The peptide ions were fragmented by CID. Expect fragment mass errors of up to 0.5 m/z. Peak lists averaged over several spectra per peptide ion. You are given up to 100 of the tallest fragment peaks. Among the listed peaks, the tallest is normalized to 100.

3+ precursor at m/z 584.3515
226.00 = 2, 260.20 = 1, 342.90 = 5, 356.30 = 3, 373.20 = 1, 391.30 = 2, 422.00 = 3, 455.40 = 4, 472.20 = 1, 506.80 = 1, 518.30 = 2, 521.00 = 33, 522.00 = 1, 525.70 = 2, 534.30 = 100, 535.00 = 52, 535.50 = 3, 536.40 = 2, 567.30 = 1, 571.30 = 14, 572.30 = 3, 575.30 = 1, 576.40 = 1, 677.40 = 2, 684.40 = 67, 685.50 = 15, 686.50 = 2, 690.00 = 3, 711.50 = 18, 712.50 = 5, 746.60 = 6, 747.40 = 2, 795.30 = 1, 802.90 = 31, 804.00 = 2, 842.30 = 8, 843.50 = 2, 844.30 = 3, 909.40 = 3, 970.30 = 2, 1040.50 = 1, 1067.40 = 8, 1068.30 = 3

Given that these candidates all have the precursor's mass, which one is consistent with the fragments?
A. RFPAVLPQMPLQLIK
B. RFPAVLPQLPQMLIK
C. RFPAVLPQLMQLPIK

The answer is RFPAVLPQMPLQLIK, option A.

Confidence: 0.99
Identified fragments: 342.90 is b6++ | 422.00 is y7++ | 455.40 is b8++ | 521.00 is b9++ | 534.30 is y9++ | 571.30 is b5+ | 572.30 is b5+ iso1 | 684.40 is b6+ | 685.50 is b6+ iso1 | 690.00 is b12++ | 711.50 is y6+ | 712.50 is y6+ iso1 | 746.60 is b13++ | 802.90 is b14++ | 842.30 is y7+ | 909.40 is b8+ | 1040.50 is b9+ | 1067.40 is y9+ | 1068.30 is y9+ iso1